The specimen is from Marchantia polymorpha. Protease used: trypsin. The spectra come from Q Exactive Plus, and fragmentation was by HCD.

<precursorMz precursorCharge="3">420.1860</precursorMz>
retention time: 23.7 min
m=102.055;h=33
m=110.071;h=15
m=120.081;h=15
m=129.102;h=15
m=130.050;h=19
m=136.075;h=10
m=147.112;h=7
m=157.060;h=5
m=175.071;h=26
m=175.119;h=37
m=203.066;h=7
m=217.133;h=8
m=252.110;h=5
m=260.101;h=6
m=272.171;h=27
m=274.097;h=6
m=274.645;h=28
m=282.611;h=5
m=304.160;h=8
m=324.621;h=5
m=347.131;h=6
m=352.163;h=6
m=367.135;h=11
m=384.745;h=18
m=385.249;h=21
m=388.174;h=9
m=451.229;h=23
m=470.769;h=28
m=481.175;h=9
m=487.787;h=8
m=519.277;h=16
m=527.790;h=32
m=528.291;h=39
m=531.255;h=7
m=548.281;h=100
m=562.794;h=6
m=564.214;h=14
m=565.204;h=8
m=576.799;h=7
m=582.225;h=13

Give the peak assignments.
  175.119 y1 +R
  304.160 y2 +E
  451.229 y3 +F
  548.281 y4 +P
  274.645 y4^2+
  252.110 b3 +GGH
  367.135 b4 +D
  481.175 b5 +N
  582.225 b6 +T
  531.255 y4-NH3
  564.214 b6-H2O
  565.204 b6-NH3
  282.611 b6-H2O^2+
  347.131 b7-H2O^2+
  102.055 imm(E)
  110.071 imm(H)
  120.081 imm(F)

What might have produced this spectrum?
GGHDNTEPFER [99%]

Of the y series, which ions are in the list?
y1, y2, y3 and y4.

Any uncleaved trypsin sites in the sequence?
There are none.